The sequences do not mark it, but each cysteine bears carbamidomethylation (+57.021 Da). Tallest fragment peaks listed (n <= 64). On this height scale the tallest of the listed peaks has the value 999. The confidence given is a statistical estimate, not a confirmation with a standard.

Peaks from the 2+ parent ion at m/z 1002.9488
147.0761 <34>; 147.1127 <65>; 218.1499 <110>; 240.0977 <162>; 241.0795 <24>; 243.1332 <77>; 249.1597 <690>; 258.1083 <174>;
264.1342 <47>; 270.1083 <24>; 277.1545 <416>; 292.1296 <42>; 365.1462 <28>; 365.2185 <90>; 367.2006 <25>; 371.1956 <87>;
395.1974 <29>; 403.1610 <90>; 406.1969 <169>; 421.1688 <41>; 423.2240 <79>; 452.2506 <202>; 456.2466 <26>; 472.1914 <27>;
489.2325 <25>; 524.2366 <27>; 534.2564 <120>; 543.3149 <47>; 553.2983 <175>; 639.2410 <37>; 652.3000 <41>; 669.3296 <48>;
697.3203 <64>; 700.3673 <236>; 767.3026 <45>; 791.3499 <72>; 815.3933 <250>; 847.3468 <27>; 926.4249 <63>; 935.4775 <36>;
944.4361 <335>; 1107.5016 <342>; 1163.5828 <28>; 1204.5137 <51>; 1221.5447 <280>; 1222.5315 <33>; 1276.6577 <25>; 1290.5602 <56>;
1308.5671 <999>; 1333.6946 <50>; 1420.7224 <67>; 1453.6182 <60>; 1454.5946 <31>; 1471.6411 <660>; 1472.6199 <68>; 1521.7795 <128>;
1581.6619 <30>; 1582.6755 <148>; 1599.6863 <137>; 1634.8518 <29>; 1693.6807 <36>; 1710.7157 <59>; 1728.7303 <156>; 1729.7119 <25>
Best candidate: YLEQYSNYEDFTSFAK (99%)
Modifications: none; Chemical formula: C93H125N19O31; Error: +2.1 ppm; Intensity explained: 85%; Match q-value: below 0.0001; Protein: tripeptidyl-peptidase II (SMACR_08129, A0A8S8ZGP7); Location: 232-247; Taxon: Sordaria macrospora; Neutral mass: 2003.883 Da; Termini: one end was not made by the enzyme; Order not fixed by the main ion series: Y1-L2
Labelled peaks: y1+ = 147.11, y2+ = 218.15, y3+ = 365.22, y4+ = 452.25, y5+ = 553.30, y6+ = 700.37, y7+ = 815.39, y8+ = 944.44, y9+ = 1107.50, y10+ = 1221.54, y11+ = 1308.57, y12+ = 1471.64, y13+ = 1599.69, y14+ = 1728.73, b2+ = 277.15, b3+ = 406.20, b4+ = 534.26, b5+ = 697.32, y8-H2O+ = 926.42, y10-NH3+ = 1204.51, y11-H2O+ = 1290.56, y12-H2O+ = 1453.62, y13-NH3+ = 1582.68, y13-H2O++ = 791.35, y14-H2O+ = 1710.72, a2+ = 249.16, int(EQ-H2O) = 240.10, int(LE) = 243.13, int(EQ) = 258.11, int(QY-CO) = 264.13, int(QY) = 292.13, int(YSN) = 365.15, int(LEQ) = 371.20, int(EQY-H2O) = 403.16, int(EQY) = 421.17

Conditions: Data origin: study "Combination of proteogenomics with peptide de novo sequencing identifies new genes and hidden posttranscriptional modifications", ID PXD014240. The sample derives from Sordaria macrospora. The sample: strain: R19027 (wild type); genotype: wild type; genome: PRJNA391581; material: mycelium; time: 7 days; medium: BMM liquid medium; method: trypsin digestion, pH 8. The digest was prepared with trypsin.